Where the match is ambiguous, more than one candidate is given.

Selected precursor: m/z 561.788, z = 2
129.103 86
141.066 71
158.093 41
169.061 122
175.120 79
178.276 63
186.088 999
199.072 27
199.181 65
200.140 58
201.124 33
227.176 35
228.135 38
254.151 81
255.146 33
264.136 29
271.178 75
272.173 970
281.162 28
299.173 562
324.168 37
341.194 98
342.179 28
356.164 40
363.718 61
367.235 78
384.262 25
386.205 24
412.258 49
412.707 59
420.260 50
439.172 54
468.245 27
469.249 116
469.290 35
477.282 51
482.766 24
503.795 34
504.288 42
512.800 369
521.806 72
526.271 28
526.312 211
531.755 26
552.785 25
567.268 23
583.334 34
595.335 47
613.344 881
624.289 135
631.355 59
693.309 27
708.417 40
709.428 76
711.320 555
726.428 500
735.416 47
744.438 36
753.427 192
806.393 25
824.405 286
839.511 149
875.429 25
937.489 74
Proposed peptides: unidentified
Neutral mass: 1121.561 Da

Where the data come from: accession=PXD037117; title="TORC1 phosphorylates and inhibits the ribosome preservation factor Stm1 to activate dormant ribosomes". Species in the dataset: Saccharomyces cerevisiae and Homo sapiens. The sample: extract: phosphopeptides (Fe(III)-IMAC enrichment). Instrument for these spectra: Orbitrap Fusion Lumos.